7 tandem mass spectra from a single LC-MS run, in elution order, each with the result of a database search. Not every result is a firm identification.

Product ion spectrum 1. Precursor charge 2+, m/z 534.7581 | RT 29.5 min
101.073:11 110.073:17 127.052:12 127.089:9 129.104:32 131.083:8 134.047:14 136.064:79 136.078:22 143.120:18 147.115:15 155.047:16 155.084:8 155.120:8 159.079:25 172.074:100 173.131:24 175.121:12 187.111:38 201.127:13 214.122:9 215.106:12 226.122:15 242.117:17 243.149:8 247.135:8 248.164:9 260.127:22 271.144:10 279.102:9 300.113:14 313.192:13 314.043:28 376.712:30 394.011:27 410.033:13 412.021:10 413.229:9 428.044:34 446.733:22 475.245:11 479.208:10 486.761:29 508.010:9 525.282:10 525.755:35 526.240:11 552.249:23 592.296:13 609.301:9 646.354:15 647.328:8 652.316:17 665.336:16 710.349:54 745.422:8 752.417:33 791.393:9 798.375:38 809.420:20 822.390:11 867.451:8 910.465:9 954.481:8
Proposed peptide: no peptide assigned

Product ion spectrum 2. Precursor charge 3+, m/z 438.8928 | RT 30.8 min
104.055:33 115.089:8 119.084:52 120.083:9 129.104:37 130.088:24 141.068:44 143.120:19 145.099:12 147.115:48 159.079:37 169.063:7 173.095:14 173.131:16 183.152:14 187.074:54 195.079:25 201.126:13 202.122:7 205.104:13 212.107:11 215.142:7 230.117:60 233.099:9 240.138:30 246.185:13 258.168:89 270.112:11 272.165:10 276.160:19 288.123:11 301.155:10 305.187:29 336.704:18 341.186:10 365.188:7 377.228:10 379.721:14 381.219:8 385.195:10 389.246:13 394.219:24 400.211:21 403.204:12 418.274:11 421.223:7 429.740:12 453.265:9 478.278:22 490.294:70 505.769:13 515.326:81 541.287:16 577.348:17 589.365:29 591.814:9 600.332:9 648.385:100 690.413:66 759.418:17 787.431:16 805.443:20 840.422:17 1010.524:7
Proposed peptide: unassigned

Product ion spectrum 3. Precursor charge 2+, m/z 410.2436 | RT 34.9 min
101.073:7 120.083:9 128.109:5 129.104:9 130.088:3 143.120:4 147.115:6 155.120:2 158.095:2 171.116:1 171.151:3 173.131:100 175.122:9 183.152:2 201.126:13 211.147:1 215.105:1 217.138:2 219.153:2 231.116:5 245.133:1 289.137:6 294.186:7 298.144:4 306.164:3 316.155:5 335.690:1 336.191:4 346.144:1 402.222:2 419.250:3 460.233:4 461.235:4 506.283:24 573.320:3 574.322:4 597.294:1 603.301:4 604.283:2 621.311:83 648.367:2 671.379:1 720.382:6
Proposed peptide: unknown

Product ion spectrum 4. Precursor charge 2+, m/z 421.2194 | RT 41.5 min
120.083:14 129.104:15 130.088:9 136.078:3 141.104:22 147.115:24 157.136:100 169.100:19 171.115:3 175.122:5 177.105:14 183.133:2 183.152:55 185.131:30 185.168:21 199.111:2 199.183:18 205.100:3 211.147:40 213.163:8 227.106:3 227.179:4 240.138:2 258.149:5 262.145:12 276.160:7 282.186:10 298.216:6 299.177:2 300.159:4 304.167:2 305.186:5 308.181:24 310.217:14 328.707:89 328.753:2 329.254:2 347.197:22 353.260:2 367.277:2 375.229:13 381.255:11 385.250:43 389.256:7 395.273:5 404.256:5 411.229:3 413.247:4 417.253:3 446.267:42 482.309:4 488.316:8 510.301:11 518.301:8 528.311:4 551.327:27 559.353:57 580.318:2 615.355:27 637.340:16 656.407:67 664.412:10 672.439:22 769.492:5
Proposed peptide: unidentified

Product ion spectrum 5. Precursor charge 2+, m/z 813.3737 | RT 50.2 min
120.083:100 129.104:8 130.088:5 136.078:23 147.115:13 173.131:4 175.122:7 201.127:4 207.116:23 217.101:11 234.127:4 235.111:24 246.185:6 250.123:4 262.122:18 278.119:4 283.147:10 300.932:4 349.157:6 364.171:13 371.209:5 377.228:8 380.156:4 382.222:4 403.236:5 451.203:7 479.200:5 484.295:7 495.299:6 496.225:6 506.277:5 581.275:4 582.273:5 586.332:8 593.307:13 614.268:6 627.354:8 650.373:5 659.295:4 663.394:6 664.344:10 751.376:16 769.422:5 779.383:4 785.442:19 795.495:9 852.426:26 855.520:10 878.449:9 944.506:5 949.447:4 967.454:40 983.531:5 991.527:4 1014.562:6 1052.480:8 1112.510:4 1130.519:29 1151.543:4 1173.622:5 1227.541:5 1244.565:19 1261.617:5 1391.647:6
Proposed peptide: FSFNYDTSASEMVK
Reliability: secure
Precursor error: +15.3 ppm; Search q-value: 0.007; Source protein: Cysteine desulfurase (CNY62_09260, A0A1D2KXT7)
Labelled peaks: {"120.083": "imm(F)", "967.454": "y_9", "1130.519": "y_10", "852.426": "y_8", "235.111": "b_2", "136.078": "imm(Y)", "207.116": "a_2", "1244.565": "y_11", "262.122": "FN internal", "751.376": "y_7", "364.171": "b_3-H2O", "147.115": "y_1", "593.307": "y_5", "217.101": "b_2-H2O", "664.344": "y_6", "129.104": "y_1-H2O", "377.228": "y_3", "614.268": "y_11-NH3²⁺", "246.185": "y_2", "496.225": "b_4", "1391.647": "y_12", "349.157": "SFN internal", "479.200": "b_4-NH3", "130.088": "y_1-NH3", "1227.541": "y_11-NH3", "506.277": "y_4", "250.123": "NY-CO internal", "1112.510": "y_10-H2O", "659.295": "b_5", "949.447": "y_9-H2O", "234.127": "FN-CO internal", "278.119": "NY internal"}

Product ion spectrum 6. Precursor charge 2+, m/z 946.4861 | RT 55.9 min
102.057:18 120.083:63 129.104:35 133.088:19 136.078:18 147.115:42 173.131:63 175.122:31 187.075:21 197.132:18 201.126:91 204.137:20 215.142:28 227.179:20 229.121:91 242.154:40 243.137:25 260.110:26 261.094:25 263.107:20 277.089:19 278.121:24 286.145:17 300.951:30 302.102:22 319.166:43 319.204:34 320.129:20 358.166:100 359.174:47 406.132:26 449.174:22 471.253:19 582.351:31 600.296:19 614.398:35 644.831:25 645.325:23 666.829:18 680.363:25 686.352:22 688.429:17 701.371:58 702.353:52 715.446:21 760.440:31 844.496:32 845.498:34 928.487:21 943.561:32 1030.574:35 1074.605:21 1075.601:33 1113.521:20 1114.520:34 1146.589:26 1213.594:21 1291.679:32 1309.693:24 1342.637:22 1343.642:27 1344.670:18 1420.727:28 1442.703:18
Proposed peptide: unknown

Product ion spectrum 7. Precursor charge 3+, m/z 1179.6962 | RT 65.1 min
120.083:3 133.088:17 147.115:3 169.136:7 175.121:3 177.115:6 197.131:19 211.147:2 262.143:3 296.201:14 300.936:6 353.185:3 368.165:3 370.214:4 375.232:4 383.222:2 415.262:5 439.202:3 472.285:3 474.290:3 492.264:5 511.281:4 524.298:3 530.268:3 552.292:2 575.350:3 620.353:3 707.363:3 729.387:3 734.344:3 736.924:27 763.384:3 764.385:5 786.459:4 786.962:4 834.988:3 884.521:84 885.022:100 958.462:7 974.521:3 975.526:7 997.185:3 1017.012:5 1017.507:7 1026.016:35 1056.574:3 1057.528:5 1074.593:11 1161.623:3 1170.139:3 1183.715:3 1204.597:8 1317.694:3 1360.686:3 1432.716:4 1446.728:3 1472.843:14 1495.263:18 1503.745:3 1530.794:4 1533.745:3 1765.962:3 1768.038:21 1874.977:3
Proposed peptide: no reliable match

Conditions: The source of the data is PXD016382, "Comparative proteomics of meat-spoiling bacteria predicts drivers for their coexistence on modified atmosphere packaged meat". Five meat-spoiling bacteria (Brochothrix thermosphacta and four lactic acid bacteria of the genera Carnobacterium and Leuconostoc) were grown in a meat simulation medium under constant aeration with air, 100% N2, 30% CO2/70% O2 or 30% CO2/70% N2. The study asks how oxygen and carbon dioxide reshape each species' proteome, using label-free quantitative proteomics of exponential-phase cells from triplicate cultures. Sample details: material: bacterial cells; medium: meat simulation medium; time: exponential growth phase. The protein sample was treated with trypsin for digestion. The instrument in this experiment was Q Exactive HF-X; ions were fragmented by HCD.